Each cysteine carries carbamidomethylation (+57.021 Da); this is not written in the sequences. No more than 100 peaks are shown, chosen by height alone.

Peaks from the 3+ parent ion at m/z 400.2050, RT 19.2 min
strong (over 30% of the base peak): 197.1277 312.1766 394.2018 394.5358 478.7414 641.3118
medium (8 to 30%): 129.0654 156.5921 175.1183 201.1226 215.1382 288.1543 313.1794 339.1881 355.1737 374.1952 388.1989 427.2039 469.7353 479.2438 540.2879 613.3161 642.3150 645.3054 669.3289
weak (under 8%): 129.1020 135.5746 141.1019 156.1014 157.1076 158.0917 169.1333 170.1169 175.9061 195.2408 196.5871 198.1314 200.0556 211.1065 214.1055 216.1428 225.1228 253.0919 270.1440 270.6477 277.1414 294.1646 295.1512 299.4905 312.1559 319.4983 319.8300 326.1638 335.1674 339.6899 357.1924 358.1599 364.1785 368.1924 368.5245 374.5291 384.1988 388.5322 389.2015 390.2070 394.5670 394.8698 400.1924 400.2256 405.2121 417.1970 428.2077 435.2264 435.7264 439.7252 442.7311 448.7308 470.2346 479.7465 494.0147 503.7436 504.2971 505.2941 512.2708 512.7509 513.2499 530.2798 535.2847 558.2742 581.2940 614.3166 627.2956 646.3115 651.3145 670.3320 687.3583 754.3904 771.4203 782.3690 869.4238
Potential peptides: {"EISK[Lactyl]ELDHR": 0.75}
Precursor neutral mass: 1197.593 Da
Peaks accounted for:
- 175.1183: y1
- 312.1766: y2
- 156.5921: y2²⁺
- 427.2039: y3
- 214.1055: y3²⁺
- 540.2879: y4
- 270.6477: y4²⁺
- 669.3289: y5
- 335.1674: y5²⁺
- 435.2264: y6²⁺
- 478.7414: y7²⁺
- 319.4983: y7³⁺
- 535.2847: y8²⁺
- 357.1924: y8³⁺
- 530.2798: b4
- 512.7509: b8²⁺
- 157.1076: y1-H2O
- 158.0917: y1-NH3
- 294.1646: y2-H2O
- 295.1512: y2-NH3
- 651.3145: y5-H2O
- 326.1638: y5-H2O²⁺
- 469.7353: y7-H2O²⁺
- 225.1228: b2-H2O
- 312.1559: b3-H2O
- 512.2708: b4-H2O
- 641.3118: b5-H2O
- 754.3904: b6-H2O
- 869.4238: b7-H2O
- 503.7436: b8-H2O²⁺
- 215.1382: a2
- 394.2018: precursor-H2O³⁺
- 201.1226: int(IS)
- 253.0919: int(DH)
- 270.1440: int(SK[Lactyl]-H2O)
- 288.1543: int(SK[Lactyl])
- 358.1599: int(ELD)
- 417.1970: int(SK[Lactyl]E)
- 558.2742: int(K[Lactyl]ELD)
- 216.1428: a2 M+1
- 313.1794: y2 M+1
- 319.8300: y7³⁺ M+1
- 394.5358: precursor-H2O³⁺ M+1
- 394.8698: precursor-H2O³⁺ M+2
- 428.2077: y3 M+1
- 435.7264: y6²⁺ M+1
- 470.2346: y7-H2O²⁺ M+1
- 479.2438: y7²⁺ M+1
- 479.7465: y7²⁺ M+2
- 513.2499: b8²⁺ M+1
- 642.3150: b5-H2O M+1
- 670.3320: y5 M+1

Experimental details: Organism: Nitrososphaera viennensis EN76. The enzyme used for digestion was trypsin. Instrument: Q Exactive HF (fragmentation by HCD).